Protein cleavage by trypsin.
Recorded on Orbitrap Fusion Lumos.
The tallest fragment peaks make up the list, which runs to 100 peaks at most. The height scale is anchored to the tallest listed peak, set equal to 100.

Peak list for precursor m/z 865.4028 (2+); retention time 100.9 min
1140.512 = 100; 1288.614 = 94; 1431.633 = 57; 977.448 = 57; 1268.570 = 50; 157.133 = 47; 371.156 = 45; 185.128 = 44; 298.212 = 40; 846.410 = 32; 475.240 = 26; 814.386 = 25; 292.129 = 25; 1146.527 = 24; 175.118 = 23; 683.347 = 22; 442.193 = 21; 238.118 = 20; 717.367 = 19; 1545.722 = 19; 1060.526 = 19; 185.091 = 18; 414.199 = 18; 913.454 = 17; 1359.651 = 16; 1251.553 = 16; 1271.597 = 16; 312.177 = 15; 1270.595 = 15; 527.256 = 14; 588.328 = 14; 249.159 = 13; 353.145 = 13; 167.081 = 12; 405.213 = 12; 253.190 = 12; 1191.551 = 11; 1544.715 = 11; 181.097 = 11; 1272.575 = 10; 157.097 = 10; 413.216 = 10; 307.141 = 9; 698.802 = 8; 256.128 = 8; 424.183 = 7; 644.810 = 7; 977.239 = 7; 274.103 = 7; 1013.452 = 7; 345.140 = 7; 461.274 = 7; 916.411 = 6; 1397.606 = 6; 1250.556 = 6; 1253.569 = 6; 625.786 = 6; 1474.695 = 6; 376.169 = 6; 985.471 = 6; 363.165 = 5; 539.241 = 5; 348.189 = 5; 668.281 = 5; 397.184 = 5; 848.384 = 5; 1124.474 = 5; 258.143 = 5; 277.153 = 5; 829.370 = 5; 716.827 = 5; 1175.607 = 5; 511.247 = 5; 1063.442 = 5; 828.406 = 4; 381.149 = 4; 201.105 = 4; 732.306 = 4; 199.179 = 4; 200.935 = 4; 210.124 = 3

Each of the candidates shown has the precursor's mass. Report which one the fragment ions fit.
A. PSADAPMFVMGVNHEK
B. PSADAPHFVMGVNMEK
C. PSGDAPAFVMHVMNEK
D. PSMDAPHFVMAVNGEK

Option: A; peptide: PSADAPMFVMGVNHEK. Matched b and y ions per candidate: 18 for A, 11 for B, 2 for C and 4 for D.

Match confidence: 99%
What each peak is: 157.097 -> a2; 167.081 -> b2-H2O; 185.091 -> b2; 238.118 -> b3-H2O; 256.128 -> b3; 258.143 -> y2-H2O; 274.103 -> internal SAD; 345.140 -> internal SADA; 353.145 -> b4-H2O; 371.156 -> b4; 376.169 -> internal PMF; 381.149 -> internal NHE; 413.216 -> y3; 414.199 -> a5; 424.183 -> b5-H2O; 442.193 -> b5; 475.240 -> internal PMFV; 511.247 -> a6; 527.256 -> y4; 539.241 -> b6; 644.810 -> y11++; 683.347 -> y6; 814.386 -> y7; 913.454 -> y8; 916.411 -> b9; 1060.526 -> y9; 1191.551 -> y10; 1270.595 -> y11-H2O; 1271.597 -> y11-NH3; 1288.614 -> y11; 1359.651 -> y12; 1474.695 -> y13; 1545.722 -> y14